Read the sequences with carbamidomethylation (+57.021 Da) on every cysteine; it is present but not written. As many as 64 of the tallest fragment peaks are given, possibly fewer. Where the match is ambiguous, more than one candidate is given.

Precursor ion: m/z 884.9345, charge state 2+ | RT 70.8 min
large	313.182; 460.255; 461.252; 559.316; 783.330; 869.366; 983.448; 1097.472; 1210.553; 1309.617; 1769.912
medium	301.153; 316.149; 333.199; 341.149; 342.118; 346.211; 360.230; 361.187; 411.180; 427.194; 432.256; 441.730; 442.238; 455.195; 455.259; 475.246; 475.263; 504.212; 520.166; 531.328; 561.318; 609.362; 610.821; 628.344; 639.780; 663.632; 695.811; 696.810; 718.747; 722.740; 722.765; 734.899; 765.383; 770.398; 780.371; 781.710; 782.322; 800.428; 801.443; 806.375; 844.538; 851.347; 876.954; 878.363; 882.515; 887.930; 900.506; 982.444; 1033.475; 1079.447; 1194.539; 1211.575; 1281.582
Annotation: {"782.322": "y7", "869.366": "y8", "982.444": "y9", "1097.472": "y10", "1210.553": "y11", "1309.617": "y12", "313.182": "b3", "460.255": "b4", "559.316": "b5", "900.506": "b8", "851.347": "y8-H2O", "1033.475": "y10-CH4SO", "1079.447": "y10-H2O", "442.238": "b4-H2O", "770.398": "b7-NH3", "882.515": "b8-H2O", "432.256": "a4", "531.328": "a5", "316.149": "int. DIS", "346.211": "int. VVF", "983.448": "y9 isotope"}
Sequence: NVVFVIDISSSM(+15.99)EGQK
Chance of being right: 90%
Alternatives: nothing close
Modified residues: oxidation on M12
Elemental formula: C76H125N19O27S
Explained intensity: 48%
Cleavages seen: 7 of 15
Protein's organism: Bos taurus
Order not fixed by the main ion series: N1-V3, S10-K16

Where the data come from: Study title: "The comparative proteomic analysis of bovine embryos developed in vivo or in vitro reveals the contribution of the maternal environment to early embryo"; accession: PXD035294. The biological source of the sample is Bos taurus. Sample details: material: pool of 4 embryos; time: 4-6 cell stage. Proteolytic enzyme: trypsin. Spectrometer: timsTOF.